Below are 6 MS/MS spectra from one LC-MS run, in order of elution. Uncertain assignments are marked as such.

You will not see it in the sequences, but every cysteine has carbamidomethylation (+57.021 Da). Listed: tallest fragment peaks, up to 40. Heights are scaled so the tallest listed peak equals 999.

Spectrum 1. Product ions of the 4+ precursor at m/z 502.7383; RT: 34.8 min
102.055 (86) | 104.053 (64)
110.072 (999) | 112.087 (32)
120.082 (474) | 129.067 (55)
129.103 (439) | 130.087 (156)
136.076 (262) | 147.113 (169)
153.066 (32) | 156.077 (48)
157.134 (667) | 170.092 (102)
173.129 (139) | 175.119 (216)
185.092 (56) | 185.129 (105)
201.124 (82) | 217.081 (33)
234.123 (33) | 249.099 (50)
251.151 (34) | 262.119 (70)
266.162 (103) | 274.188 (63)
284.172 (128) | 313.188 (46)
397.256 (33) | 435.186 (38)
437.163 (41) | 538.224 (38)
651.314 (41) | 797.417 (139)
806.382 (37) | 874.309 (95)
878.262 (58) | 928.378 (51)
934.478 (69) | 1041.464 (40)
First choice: unassigned

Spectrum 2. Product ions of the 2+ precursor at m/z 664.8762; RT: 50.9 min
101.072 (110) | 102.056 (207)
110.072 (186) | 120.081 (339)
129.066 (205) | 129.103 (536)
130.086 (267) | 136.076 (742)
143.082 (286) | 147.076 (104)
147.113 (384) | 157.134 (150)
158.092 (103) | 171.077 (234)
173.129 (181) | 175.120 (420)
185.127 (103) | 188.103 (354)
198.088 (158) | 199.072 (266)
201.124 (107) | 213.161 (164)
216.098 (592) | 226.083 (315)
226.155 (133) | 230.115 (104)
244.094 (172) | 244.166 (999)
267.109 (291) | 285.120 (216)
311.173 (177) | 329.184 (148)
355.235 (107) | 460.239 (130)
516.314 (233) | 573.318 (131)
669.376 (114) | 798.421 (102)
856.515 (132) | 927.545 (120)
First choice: NTSVAALVLTDPK (prob. 0.95)
Modified residues: none
Molecular formula: C58H101N15O20
Precursor error: +2.3 ppm
Cleavages seen: 7 of 12
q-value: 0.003
Order taken from the database: N1-T2, S3-V4, A6-V8, T10-D11
Annotated peaks:
129.103  y1-H2O
130.086  y1-NH3
147.113  y1
188.103  a2
198.088  b2-H2O
199.072  b2-NH3
216.098  b2
226.155  y2-H2O
244.166  y2
285.120  b3-H2O
329.184  int(SVAA)
355.235  int(VAAL)
460.239  y4
573.318  y5
856.515  y8
927.545  y9

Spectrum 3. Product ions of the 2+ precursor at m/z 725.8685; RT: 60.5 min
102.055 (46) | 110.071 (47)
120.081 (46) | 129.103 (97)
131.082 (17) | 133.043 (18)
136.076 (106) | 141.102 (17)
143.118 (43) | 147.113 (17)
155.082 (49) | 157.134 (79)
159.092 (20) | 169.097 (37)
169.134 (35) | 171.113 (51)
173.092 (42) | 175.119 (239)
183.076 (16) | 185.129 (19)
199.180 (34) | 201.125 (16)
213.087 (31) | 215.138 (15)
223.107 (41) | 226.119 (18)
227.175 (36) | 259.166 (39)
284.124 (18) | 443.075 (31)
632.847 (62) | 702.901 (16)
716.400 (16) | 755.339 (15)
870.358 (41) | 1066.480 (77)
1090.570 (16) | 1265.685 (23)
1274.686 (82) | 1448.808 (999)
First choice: AVITPVDCIFCR (prob. 0.65)
Annotated peaks:
120.081  F immonium
133.043  C(cam) immonium
143.118  a2
171.113  b2
175.119  y1
755.339  y5
870.358  y6
1066.480  y8

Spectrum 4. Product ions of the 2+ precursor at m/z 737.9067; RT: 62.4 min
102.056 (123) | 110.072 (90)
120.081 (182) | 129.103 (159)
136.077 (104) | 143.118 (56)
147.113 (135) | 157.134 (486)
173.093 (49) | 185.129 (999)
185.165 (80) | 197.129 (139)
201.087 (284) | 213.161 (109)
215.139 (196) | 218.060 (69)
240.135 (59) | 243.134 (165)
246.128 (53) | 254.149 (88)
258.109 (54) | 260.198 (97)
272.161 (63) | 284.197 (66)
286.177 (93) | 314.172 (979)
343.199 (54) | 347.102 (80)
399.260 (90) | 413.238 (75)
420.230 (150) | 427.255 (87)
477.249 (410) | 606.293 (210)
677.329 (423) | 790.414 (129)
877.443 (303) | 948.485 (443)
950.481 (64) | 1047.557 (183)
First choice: LAEIVASIAEGCLK isolated at M+1 (prob. 0.90)
Modified residues: only the fixed ones
Molecular formula: C64H112N16O21S
Cleavages seen: 12 of 13
Order taken from the database: L1-A2
Annotated peaks:
102.056  E immonium
129.103  y1-H2O
147.113  y1
157.134  a2
173.093  int(AE-CO)
185.129  b2
185.165  int(IV-CO)
201.087  int(AE)
213.161  int(IV)
215.139  int(EI-CO)
218.060  int(GC)
243.134  int(EI)
254.149  int(ASI-H2O)
258.109  int(AEG)
260.198  y2
272.161  int(ASI)
284.197  int(IVA)
286.177  a3
314.172  b3
343.199  int(ASIA)
347.102  int(EGC)
399.260  a4
413.238  int(AEIV)
420.230  y3
427.255  b4
477.249  y4
606.293  y5
677.329  y6
790.414  y7
877.443  y8
948.485  y9
1047.557  y10

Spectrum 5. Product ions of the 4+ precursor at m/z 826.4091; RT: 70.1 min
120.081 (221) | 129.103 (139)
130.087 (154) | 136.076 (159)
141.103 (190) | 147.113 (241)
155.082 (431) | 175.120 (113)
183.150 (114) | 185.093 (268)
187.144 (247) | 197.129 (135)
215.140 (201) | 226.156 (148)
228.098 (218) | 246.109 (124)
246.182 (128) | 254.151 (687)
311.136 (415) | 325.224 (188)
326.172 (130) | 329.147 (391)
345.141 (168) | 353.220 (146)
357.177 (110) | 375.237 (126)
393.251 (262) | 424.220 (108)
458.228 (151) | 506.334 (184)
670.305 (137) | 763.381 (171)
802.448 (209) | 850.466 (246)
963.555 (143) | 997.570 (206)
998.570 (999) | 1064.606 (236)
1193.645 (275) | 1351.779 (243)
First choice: no reliable match
Seems to contain ions of: SGTTLETLTNELFVK (2+), giving y1 147.113, b3 246.109, y2 246.182, y3 393.251, y4 506.334, y7 850.466, y8 963.555, y9 1064.606, y10 1193.645

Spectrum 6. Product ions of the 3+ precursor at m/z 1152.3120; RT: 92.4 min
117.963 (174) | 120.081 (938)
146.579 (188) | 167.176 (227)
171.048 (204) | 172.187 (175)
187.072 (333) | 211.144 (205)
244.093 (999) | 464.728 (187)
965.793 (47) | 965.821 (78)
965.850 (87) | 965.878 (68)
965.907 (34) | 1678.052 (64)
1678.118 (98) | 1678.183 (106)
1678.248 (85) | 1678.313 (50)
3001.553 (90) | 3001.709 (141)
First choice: DAGFLTDGDLAILTAGIPIGLAGSTNILKIETVGK (prob. 0.60)
Annotated peaks:
120.081  F immonium
187.072  b2
211.144  int(IP)
244.093  b3

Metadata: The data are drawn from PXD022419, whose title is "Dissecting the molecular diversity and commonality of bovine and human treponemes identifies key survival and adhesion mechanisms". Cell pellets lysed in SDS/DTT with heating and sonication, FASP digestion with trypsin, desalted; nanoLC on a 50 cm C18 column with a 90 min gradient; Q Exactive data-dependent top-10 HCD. Recorded for this sample: material: cell pellet. Digestion of the proteins employed trypsin. Run on Q Exactive.